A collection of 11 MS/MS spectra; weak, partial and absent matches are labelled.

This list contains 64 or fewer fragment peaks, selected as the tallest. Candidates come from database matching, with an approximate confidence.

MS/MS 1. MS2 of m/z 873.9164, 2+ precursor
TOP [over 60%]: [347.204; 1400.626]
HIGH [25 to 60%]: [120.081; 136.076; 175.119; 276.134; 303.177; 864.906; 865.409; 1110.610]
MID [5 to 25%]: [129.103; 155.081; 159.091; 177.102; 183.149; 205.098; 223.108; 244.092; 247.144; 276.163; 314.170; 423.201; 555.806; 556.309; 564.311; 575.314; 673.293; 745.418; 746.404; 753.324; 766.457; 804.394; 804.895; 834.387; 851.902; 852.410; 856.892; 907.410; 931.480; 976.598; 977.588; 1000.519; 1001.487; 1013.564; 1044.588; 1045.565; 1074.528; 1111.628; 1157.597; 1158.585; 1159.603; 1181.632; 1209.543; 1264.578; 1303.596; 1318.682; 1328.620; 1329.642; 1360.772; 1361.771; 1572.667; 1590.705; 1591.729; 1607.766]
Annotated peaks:
y1 175.119
y2 276.163
y3 347.204
y9 1074.528
b2 205.098
b3 276.134
b4 423.201
b6 673.293
b8 907.410
b12 1400.626
a2 177.102
precursor-H2O++ 864.906
precursor-NH3++ 865.409
imm. F 120.081
Potential peptides:
- GFAFVEFSHLQDATR and a sodium ion in place of a proton (+21.982 Da), position not fixed by the fragments 0.90
Observed mass: 1745.818 Da

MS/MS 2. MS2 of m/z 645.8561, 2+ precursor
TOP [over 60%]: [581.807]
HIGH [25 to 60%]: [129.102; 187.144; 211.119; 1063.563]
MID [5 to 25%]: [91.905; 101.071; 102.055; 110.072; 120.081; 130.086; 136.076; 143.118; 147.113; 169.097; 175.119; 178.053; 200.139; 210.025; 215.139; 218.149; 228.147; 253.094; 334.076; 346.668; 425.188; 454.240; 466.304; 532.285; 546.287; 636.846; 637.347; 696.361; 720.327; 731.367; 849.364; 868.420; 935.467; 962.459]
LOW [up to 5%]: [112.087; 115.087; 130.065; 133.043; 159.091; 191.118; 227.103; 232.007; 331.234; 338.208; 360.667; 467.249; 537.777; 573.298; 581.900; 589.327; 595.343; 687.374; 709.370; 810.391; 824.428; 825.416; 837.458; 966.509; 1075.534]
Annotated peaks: no ion series assigned
Potential peptides: no reliable match
Observed mass: 1289.698 Da

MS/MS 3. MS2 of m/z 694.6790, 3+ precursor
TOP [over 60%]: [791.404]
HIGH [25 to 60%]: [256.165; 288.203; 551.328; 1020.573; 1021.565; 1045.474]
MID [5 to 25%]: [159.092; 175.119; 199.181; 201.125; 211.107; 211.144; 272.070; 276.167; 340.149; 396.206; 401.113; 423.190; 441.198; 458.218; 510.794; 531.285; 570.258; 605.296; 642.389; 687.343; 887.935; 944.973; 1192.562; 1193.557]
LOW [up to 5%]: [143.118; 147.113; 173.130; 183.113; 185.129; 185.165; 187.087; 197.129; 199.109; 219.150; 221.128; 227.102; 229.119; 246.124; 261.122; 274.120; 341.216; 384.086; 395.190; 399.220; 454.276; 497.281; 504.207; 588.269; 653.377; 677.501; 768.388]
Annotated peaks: no ion series assigned
Potential peptides: no reliable match
Observed mass: 2081.015 Da

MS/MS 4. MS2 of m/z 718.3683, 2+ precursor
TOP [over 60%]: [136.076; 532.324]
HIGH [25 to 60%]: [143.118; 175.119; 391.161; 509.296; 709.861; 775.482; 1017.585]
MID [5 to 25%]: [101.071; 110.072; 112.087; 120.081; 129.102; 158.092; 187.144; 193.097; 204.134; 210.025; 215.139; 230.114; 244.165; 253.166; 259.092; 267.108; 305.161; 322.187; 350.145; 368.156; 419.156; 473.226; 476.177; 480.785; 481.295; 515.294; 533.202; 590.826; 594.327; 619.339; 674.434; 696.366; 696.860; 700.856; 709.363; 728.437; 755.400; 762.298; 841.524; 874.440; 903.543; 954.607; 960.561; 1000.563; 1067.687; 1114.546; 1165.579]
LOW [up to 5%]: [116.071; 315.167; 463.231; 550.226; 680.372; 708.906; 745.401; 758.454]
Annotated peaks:
y2 204.134
b6 745.401
b7 874.440
y1-H2O 129.102
y3-H2O 315.167
precursor-H2O++ 709.363
precursor-NH3++ 709.861
imm. Q 101.071
imm. R-NH3 112.087
imm. F 120.081
Potential peptides:
- (cam)-GFREVVETQEGK 0.15
- GFRE(cam)VVETQEGK 0.15
The doubt is over which residue is modified.
Observed mass: 1434.722 Da

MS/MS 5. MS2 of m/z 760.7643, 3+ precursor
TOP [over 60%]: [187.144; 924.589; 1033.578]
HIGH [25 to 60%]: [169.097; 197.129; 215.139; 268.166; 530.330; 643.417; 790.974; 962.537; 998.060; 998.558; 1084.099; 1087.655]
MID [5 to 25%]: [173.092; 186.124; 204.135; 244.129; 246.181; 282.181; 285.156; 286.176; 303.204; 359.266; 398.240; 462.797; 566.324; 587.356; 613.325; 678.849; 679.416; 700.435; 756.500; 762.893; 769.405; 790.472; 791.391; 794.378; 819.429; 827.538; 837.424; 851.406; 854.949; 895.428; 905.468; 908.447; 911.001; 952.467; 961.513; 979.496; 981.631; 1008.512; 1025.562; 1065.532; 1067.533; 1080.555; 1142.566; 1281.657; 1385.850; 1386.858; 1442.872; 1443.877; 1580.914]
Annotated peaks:
y2 246.181
y3 359.266
y5 530.330
y6 643.417
y7 756.500
y8 827.538
y9 924.589
y9++ 462.797
y10 1087.655
y12 1385.850
y13 1442.872
y14++ 790.472
y17++ 962.537
y18++ 998.060
y19++ 1033.578
y20++ 1084.099
b2 215.139
b3 286.176
b9 895.428
b10 1008.512
b12++ 678.849
b14++ 762.893
b15++ 819.429
b18++ 961.513
b2-H2O 197.129
b3-H2O 268.166
a2 187.144
internal PA 169.097
internal TA 173.092
internal TAA 244.129
internal PAL 282.181
internal IGN 285.156
internal LIGN 398.240
y14++ M+1 790.974
y18++ M+1 998.558
y12 M+1 1386.858
y13 M+1 1443.877
Potential peptides:
- ITAASQEHGLK(cam)YPALIGNLVK 0.60
- ITAASQEH(cam)GLKYPALIGNLVK 0.10
The doubt is over which residue is modified.
Observed mass: 2279.271 Da

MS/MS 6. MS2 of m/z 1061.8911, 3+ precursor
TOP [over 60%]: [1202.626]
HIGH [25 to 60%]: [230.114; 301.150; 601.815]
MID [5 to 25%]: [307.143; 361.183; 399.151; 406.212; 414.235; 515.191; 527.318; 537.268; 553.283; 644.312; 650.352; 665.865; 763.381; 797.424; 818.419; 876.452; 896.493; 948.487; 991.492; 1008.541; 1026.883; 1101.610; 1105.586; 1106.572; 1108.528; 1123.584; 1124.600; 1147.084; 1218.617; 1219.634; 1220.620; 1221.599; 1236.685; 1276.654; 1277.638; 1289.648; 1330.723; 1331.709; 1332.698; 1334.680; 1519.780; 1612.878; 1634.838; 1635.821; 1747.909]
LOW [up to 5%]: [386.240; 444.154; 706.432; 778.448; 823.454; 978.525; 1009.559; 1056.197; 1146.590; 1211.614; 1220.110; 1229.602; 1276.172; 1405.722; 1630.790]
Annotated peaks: no ion series assigned
Potential peptides: unknown
Observed mass: 3182.651 Da

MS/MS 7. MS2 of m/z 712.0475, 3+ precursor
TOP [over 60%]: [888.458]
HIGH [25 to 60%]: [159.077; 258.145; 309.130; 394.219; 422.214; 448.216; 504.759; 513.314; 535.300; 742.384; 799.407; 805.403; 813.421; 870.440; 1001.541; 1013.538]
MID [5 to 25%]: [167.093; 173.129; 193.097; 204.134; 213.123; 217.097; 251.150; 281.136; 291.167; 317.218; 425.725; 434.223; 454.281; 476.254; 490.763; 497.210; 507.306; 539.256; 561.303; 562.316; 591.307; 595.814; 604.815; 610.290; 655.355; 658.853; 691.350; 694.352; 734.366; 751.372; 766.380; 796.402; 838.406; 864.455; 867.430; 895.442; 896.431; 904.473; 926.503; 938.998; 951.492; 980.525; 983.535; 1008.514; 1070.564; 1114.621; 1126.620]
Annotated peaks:
y2 204.134
y3 317.218
y4 454.281
y6 655.355
y7 742.384
y8 813.421
y9 926.503
y10 1013.538
y11 1126.620
y17++ 938.998
b2 159.077
b3 258.145
b7 766.380
b8++ 448.216
b9 1008.514
b9++ 504.759
b10++ 561.303
b11++ 604.815
y8-NH3 796.402
b11-H2O++ 595.814
internal NHLG 422.214
Potential peptides:
- SAVADKH(cam)ELLSLASSNHLGK 0.30
- SAVADK(cam)HELLSLASSNHLGK 0.20
- SAVADKHE(cam)LLSLASSNHLGK 0.15
- SAVAD(cam)KHELLSLASSNHLGK 0.10
The doubt is over which residue is modified.
Observed mass: 2133.121 Da

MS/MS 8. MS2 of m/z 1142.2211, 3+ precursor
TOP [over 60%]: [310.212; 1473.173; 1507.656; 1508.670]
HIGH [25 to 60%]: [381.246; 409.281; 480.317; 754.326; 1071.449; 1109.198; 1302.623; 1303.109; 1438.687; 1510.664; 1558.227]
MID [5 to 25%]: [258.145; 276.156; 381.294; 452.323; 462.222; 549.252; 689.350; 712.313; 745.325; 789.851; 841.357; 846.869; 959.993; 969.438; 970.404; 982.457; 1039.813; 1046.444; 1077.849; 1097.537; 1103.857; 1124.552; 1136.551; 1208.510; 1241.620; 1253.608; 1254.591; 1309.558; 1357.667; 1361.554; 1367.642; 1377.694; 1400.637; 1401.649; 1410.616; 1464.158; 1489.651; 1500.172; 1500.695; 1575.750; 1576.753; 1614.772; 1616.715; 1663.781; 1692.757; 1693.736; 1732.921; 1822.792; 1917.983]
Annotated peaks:
y2 276.156
y4 462.222
y5 549.252
y6 712.313
y7 841.357
y8 970.404
y9 1071.449
y10 1208.510
y11 1309.558
y12 1410.616
y13 1507.656
y13++ 754.326
y14++ 789.851
y15 1692.757
y15++ 846.869
y22++ 1302.623
y25++ 1473.173
y26++ 1508.670
y27++ 1558.227
y28++ 1614.772
y29+++ 1109.198
b3 310.212
b4 409.281
b5 480.317
b12 1377.694
b12++ 689.350
b15 1732.921
b17 1917.983
b25++ 1438.687
y2-H2O 258.145
y13-H2O 1489.651
y13-H2O++ 745.325
y25-H2O++ 1464.158
y26-NH3++ 1500.172
a5 452.323
precursor-NH3+++ 1136.551
Potential peptides:
- VPLVAPEDLRD(cam)DIIENAPTTHTEEYSGEEK 0.30
- VPLVAPEDLRDD(cam)IIENAPTTHTEEYSGEEK 0.30
The doubt is over which residue is modified.
Observed mass: 3423.641 Da

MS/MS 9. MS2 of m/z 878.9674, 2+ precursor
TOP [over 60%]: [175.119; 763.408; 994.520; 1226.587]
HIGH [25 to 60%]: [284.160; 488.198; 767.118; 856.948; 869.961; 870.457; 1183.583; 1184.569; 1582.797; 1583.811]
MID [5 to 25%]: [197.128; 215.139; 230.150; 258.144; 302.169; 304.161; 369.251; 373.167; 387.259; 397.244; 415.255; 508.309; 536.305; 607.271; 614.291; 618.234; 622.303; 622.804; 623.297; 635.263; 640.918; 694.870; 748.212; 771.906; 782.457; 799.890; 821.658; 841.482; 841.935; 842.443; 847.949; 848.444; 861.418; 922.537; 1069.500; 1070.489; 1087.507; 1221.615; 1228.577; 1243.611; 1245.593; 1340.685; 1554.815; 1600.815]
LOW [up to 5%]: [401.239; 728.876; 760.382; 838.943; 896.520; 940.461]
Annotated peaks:
y1 175.119
y2 304.161
y6 763.408
y10 1243.611
y10++ 622.303
y13++ 771.906
b2 215.139
b3 302.169
b4 415.255
b9 994.520
b12 1340.685
b14 1582.797
y10-NH3 1226.587
b2-H2O 197.128
b3-H2O 284.160
b4-H2O 397.244
a4 387.259
a14 1554.815
precursor-H2O++ 869.961
precursor-NH3++ 870.457
internal TSLV 401.239
y10++ M+1 622.804
b14 M+1 1583.811
Potential peptides:
- LTSLVPFVDAFQLER plus a sodium ion in place of a proton (+21.982 Da), site not determined 0.90
Observed mass: 1755.920 Da

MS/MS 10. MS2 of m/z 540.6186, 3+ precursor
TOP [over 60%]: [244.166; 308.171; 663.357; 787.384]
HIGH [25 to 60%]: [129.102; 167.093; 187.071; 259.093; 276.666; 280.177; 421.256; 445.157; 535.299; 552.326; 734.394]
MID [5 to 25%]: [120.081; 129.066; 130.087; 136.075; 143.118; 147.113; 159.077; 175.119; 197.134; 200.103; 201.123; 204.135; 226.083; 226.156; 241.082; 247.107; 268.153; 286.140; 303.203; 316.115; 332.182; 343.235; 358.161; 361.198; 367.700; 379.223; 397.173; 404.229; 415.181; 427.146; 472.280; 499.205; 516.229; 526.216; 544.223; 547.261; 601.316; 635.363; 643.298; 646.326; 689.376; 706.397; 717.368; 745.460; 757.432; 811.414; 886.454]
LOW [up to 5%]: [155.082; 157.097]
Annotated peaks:
y1 147.113
y2 244.166
y3 343.235
y4 472.280
y5 601.316
y7 787.384
y8 886.454
b2 308.171
b3 421.256
b4 535.299
b4++ 268.153
b5 663.357
b5++ 332.182
b6 734.394
b6++ 367.700
y1-H2O 129.102
y1-NH3 130.087
y2-H2O 226.156
b5-NH3 646.326
b6-NH3 717.368
a1 167.093
a2 280.177
a5 635.363
a6 706.397
internal VG 157.097
internal GE-CO 159.077
internal GE 187.071
internal QA 200.103
internal EE-H2O 241.082
internal EE 259.093
internal VGE 286.140
internal GEE 316.115
internal EEV 358.161
internal VGEE 415.181
internal GEEE 445.157
Potential peptides:
- (cam)-HLLNQAVGEEEVPK 0.55
- H(cam)LLNQAVGEEEVPK 0.15
The doubt is over which residue is modified.
Observed mass: 1618.834 Da

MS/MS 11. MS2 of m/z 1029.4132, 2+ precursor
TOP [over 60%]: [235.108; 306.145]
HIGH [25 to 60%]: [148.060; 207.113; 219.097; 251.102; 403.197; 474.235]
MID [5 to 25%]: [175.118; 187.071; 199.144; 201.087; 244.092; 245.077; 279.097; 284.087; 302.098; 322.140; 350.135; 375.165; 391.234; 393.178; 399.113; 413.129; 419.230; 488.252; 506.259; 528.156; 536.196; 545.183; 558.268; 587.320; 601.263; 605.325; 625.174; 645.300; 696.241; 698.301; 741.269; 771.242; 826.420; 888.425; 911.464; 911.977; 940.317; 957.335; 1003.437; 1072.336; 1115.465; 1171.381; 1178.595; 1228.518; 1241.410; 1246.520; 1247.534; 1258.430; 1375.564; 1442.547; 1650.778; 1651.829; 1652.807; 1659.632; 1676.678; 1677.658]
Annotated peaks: no ion series assigned
Potential peptides: not identified
Observed mass: 2056.812 Da

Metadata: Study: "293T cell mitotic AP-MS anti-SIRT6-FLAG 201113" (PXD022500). Sample origin: Homo sapiens. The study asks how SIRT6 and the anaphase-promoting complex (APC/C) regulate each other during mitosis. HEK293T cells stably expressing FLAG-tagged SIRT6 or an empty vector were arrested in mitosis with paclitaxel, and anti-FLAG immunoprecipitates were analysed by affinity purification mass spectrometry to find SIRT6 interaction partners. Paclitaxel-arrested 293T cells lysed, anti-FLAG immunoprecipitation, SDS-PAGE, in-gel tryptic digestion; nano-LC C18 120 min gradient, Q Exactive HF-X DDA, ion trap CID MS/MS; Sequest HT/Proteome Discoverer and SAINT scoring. Conditions of this sample: strain: HEK293T; material: cells; treatment: paclitaxel (mitotic arrest); time: mitosis; medium: DMEM with 10% fetal bovine serum; extract: anti-FLAG immunoprecipitation, in-gel digest. The protease used was trypsin. Precursors were fragmented using HCD.